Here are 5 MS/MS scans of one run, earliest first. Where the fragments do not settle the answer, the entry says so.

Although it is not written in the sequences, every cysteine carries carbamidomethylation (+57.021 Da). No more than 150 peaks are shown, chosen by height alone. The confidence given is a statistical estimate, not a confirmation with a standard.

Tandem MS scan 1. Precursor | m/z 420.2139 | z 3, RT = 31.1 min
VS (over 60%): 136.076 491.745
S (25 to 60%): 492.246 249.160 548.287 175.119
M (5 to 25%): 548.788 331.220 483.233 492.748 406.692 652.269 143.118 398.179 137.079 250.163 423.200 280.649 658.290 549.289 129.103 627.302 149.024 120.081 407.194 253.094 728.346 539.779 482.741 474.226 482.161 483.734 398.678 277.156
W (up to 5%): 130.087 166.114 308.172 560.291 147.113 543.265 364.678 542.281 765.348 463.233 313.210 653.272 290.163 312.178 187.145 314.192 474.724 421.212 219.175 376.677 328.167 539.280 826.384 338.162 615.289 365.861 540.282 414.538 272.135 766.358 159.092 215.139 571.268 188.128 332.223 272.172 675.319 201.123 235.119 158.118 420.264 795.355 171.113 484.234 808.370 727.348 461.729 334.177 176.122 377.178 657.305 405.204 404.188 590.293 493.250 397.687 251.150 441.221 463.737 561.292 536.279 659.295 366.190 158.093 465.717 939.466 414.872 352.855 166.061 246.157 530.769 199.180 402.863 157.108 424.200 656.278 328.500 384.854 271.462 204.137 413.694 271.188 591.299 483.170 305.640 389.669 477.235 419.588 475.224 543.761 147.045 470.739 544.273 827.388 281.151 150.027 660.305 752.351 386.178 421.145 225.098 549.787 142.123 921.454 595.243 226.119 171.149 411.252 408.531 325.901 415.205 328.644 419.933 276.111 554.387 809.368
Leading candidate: YLGLHDNDRR
Match probability: 0.99
Runners-up: none in contention
Mods: none
Monoisotopic mass: 1257.6214 Da
Interpreted peaks: {"136.08": "imm(Y)", "491.75": "y8^2+", "492.25": "y8^2+ isotope", "249.16": "a2", "548.29": "y9^2+", "175.12": "y1", "548.79": "y9^2+ isotope", "331.22": "y2", "483.23": "y8-NH3^2+", "492.75": "y8^2+ 2nd isotope", "406.69": "y6^2+", "143.12": "internal LG-CO", "398.18": "y6-NH3^2+", "137.08": "imm(Y) isotope", "250.16": "a2 isotope", "423.20": "internal GLHD", "280.65": "y4^2+", "658.29": "y5-NH3", "549.29": "y9^2+ 2nd isotope", "407.19": "y6^2+ isotope", "253.09": "internal HD", "539.78": "y9-NH3^2+", "482.74": "y8-H2O^2+", "482.16": "internal HDND", "483.73": "y8-NH3^2+ isotope", "398.68": "y6-NH3^2+ isotope", "277.16": "b2", "166.11": "y2^2+", "308.17": "internal GLH", "560.29": "y4", "543.27": "y4-NH3", "542.28": "y4-H2O", "463.23": "y7^2+", "313.21": "y2-H2O", "314.19": "y2-NH3", "328.17": "y8^3+", "539.28": "y9-H2O^2+", "338.16": "y5^2+", "365.86": "y9^3+", "540.28": "y9-NH3^2+ isotope", "414.54": "precursor-NH3^3+", "272.14": "y4-NH3^2+", "332.22": "y2 isotope", "675.32": "y5", "795.36": "y6-NH3", "171.11": "internal LG", "484.23": "y8-NH3^2+ 2nd isotope", "334.18": "b3", "176.12": "y1 isotope", "657.31": "y5-H2O", "493.25": "y8^2+ 3rd isotope", "397.69": "y6-H2O^2+", "251.15": "internal LH", "463.74": "y7^2+ isotope", "561.29": "y4 isotope", "659.30": "y5-NH3 isotope", "158.09": "y1-NH3", "414.87": "precursor-NH3^3+ isotope", "157.11": "y1-H2O", "424.20": "internal GLHD isotope", "328.50": "y8^3+ isotope", "544.27": "y4-NH3 isotope", "281.15": "y4^2+ isotope", "660.31": "y5-NH3 2nd isotope", "386.18": "internal NDR", "225.10": "internal HD-CO", "549.79": "y9^2+ 3rd isotope", "415.21": "precursor-NH3^3+ 2nd isotope"}

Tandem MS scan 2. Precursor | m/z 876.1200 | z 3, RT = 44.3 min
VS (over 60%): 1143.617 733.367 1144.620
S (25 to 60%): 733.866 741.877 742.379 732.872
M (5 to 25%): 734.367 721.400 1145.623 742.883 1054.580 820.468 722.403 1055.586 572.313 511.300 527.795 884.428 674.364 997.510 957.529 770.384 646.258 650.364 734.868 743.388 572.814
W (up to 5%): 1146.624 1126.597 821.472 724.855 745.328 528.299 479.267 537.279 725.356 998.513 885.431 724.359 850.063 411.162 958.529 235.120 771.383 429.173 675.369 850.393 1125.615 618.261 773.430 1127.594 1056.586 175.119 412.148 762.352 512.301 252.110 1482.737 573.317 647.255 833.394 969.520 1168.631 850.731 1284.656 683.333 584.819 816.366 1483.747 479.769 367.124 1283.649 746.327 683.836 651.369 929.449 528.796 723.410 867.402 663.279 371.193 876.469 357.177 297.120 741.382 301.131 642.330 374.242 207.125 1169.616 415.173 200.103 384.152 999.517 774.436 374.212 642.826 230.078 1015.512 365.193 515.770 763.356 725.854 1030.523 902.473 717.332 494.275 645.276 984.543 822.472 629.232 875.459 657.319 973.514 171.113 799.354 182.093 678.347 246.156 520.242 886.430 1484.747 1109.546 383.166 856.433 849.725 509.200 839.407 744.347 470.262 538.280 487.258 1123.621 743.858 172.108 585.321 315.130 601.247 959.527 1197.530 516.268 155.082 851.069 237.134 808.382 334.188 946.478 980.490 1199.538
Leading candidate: RYFQHLLGKQADNPHVALYQAR with an M+1 precursor
Match probability: 0.50
Runners-up: RYFQ(deam)HLLGKQADNPHVALYQAR (0.35); RYFQHLLGKQ(deam)ADNPHVALYQAR (0.05)
Interpreted peaks for the first candidate: {"733.37": "y13-NH3^2+", "733.87": "y13-NH3^2+ isotope", "741.88": "y13^2+", "742.38": "y13^2+ isotope", "732.87": "y13-H2O^2+", "734.37": "y13-NH3^2+ 2nd isotope", "721.40": "y6", "742.88": "y13^2+ 2nd isotope", "1054.58": "y9", "820.47": "y7", "722.40": "y6 isotope", "1055.59": "y9 isotope", "527.80": "y9^2+", "957.53": "y8", "650.36": "y5", "734.87": "y13-NH3^2+ 3rd isotope", "743.39": "y13^2+ 3rd isotope", "1126.60": "b19^2+", "821.47": "y7 isotope", "528.30": "y9^2+ isotope", "479.27": "y8^2+", "537.28": "y4", "958.53": "y8 isotope", "235.12": "internal PH", "429.17": "internal QADN", "1056.59": "y9 2nd isotope", "175.12": "y1", "1482.74": "y13", "1168.63": "y10", "1284.66": "y11 isotope", "584.82": "y10^2+", "1483.75": "y13 isotope", "479.77": "y8^2+ isotope", "1283.65": "y11", "651.37": "y5 isotope", "528.80": "y9^2+ 2nd isotope", "723.41": "y6 2nd isotope", "642.33": "y11^2+", "207.13": "internal PH-CO", "200.10": "internal QA", "374.21": "y3", "642.83": "y11^2+ isotope", "230.08": "internal DN", "822.47": "y7 2nd isotope", "171.11": "internal LG", "246.16": "y2", "1484.75": "y13 2nd isotope", "538.28": "y4 isotope", "172.11": "internal QA-CO", "585.32": "y10^2+ isotope", "315.13": "internal QAD", "959.53": "y8 2nd isotope", "237.13": "internal HV", "334.19": "internal PHV"}

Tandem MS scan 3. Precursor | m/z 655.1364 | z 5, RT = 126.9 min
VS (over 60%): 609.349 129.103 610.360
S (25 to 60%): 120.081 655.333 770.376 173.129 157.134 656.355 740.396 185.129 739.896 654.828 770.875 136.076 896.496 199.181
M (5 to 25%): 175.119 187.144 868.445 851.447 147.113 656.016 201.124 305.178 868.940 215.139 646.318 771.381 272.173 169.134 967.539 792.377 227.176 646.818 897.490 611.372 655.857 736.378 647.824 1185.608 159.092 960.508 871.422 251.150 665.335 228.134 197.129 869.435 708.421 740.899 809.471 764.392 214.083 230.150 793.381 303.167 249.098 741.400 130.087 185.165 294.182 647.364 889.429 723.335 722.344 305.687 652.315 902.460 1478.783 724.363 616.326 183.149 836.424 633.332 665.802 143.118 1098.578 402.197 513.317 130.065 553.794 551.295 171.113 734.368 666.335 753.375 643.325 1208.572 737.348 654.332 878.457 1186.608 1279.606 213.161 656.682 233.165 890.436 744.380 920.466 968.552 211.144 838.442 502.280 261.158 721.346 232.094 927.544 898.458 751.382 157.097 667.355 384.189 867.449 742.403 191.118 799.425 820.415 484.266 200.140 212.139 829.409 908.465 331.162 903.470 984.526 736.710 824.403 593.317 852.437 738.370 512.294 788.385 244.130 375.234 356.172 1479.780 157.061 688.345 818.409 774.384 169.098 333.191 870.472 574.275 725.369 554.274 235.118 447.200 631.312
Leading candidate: IASSGVASDTIAFGEHHLPPVSMASTVPHSLR
Match probability: 0.90
Runners-up: none in contention
Mods: none
Monoisotopic mass: 3270.6455 Da
Interpreted peaks: {"609.35": "y5", "120.08": "imm(F)", "770.38": "b9-H2O", "157.13": "a2", "740.40": "y14^2+ isotope", "185.13": "b2", "739.90": "y14^2+", "896.50": "y8", "175.12": "y1", "305.18": "y5^2+", "771.38": "b9-H2O isotope", "967.54": "y9", "1185.61": "y11", "871.42": "b10-H2O", "228.13": "internal GVA", "708.42": "y6", "740.90": "y14^2+ 2nd isotope", "809.47": "y7", "214.08": "internal SSG-H2O", "741.40": "y14^2+ 3rd isotope", "294.18": "internal PPV", "889.43": "b10", "1478.78": "y14", "1098.58": "y10", "1186.61": "y11 isotope", "890.44": "b10 isotope", "232.09": "internal SSG", "484.27": "y9^2+", "331.16": "internal SSGV", "512.29": "y4", "788.39": "b9", "244.13": "internal SGV", "375.23": "y3", "1479.78": "y14 isotope"}

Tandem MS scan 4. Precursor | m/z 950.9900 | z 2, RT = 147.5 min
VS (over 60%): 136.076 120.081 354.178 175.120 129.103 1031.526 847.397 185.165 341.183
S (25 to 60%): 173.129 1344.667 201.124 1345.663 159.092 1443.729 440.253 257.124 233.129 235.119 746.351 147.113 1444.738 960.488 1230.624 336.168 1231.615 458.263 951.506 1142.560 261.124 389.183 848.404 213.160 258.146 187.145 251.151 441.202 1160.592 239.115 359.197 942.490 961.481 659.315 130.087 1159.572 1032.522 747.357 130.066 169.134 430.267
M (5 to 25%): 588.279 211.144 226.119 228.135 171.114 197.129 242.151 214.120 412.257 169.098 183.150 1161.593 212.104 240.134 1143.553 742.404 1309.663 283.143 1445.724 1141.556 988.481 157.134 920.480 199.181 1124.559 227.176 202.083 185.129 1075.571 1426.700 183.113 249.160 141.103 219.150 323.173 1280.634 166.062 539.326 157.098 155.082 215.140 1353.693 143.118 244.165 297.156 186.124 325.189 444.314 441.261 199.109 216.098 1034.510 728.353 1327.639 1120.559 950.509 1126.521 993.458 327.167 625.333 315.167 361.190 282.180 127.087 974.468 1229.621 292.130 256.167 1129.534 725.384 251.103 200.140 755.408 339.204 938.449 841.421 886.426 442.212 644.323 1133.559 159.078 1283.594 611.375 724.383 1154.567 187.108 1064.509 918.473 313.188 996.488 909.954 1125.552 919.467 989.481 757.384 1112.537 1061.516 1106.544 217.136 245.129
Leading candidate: SLTGVVNAQALTSAFSPHT
Match probability: 0.95
Runners-up: none in contention
Mods: none
Monoisotopic mass: 1899.9690 Da
Interpreted peaks: {"120.08": "imm(F)", "354.18": "y3", "129.10": "internal GV-CO", "1031.53": "y10", "847.40": "y8", "341.18": "b4-H2O", "173.13": "a2", "1344.67": "y13", "201.12": "b2", "1345.66": "y13 isotope", "1443.73": "y14", "440.25": "b5-H2O", "257.12": "y2", "235.12": "internal PH", "746.35": "y7", "1444.74": "y14 isotope", "960.49": "y9", "1230.62": "y12", "336.17": "y3-H2O", "458.26": "b5", "1142.56": "y11-NH3", "848.40": "y8 isotope", "258.15": "internal TGV", "187.15": "internal LT-CO", "441.20": "y4", "239.12": "y2-H2O", "359.20": "b4", "942.49": "precursor-NH3^2+", "659.32": "y6", "1159.57": "y11", "1032.52": "y10 isotope", "747.36": "y7 isotope", "430.27": "a5", "588.28": "y5", "197.13": "internal LT-H2O", "214.12": "internal VN", "240.13": "internal TGV-H2O", "742.40": "b8", "1141.56": "y11-H2O", "157.13": "internal AL-CO", "185.13": "internal AL", "1426.70": "y14-NH3", "183.11": "b2-H2O", "539.33": "b6-H2O", "157.10": "internal GV", "215.14": "internal LT", "186.12": "internal VN-CO", "728.35": "y7-H2O", "1327.64": "y13-NH3", "256.17": "internal GVV", "725.38": "b8-NH3", "159.08": "internal TG", "313.19": "internal VVN"}

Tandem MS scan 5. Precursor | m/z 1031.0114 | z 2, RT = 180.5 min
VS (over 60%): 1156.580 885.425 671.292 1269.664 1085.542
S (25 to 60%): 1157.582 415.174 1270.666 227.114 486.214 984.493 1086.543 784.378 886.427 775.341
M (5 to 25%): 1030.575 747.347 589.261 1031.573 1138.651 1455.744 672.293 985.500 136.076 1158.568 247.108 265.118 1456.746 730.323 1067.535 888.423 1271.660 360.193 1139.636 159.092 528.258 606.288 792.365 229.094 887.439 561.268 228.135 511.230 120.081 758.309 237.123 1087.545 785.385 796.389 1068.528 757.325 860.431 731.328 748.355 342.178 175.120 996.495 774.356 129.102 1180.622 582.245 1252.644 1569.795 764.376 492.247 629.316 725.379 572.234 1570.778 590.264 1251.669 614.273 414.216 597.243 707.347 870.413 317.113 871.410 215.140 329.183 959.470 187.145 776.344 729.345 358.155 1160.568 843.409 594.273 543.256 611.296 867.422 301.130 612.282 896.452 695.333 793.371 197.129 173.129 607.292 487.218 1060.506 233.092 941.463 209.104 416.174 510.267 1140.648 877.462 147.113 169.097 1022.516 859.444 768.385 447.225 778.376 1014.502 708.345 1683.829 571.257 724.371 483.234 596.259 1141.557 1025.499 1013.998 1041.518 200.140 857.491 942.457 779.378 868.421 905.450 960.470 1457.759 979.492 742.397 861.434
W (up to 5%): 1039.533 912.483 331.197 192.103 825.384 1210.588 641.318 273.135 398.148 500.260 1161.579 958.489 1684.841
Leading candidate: YTLNNWLATVTLGQAGMHA
Match probability: 0.99
Runners-up: none in contention
Mods: none
Monoisotopic mass: 2060.0149 Da
Interpreted peaks: {"1156.58": "y12", "885.43": "y9", "671.29": "y7", "1269.66": "y13", "1085.54": "y11", "1157.58": "y12 isotope", "415.17": "y4", "1270.67": "y13 isotope", "227.11": "y2", "486.21": "y5", "984.49": "y10", "1086.54": "y11 isotope", "784.38": "y8", "886.43": "y9 isotope", "775.34": "b6-NH3", "589.26": "b5-NH3", "1455.74": "y14", "672.29": "y7 isotope", "985.50": "y10 isotope", "136.08": "imm(Y)", "247.11": "b2-H2O", "265.12": "b2", "1456.75": "y14 isotope", "1067.54": "y11-H2O", "888.42": "b7-NH3", "1271.66": "y13 2nd isotope", "360.19": "b3-H2O", "159.09": "imm(W)", "528.26": "internal LNNW", "606.29": "b5", "792.37": "b6", "229.09": "internal NN", "228.14": "internal LN", "237.12": "a2", "1087.55": "y11 2nd isotope", "785.39": "y8 isotope", "342.18": "internal LNN", "774.36": "b6-H2O", "1252.64": "y13-NH3", "1569.80": "y15", "764.38": "a6", "492.25": "b4", "590.26": "b5-NH3 isotope", "614.27": "y6", "414.22": "internal NWL", "597.24": "y6-NH3", "215.14": "internal TL", "329.18": "internal TLN", "959.47": "b8-NH3", "187.15": "internal TL-CO", "776.34": "b6-NH3 isotope", "358.16": "y3", "867.42": "y9-H2O", "301.13": "internal NW", "793.37": "b6 isotope", "197.13": "internal TL-H2O", "607.29": "b5 isotope", "487.22": "y5 isotope", "1060.51": "b9-NH3", "209.10": "y2-H2O", "416.17": "y4 isotope", "877.46": "a7", "1683.83": "y16", "200.14": "internal LN-CO", "868.42": "y9-H2O isotope", "905.45": "b7", "960.47": "b8-NH3 isotope", "1457.76": "y14 2nd isotope", "273.14": "internal NW-CO", "1684.84": "y16 isotope"}

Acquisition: Species: Homo sapiens. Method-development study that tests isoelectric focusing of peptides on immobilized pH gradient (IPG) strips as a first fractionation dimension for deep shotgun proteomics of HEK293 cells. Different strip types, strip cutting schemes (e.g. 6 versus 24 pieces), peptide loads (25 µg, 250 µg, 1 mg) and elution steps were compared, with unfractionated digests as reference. Sample details: run type: fraction series; strain: HEK293; material: cells; dose: 250 µg peptide; fraction: 06. The fragmentation method was HCD.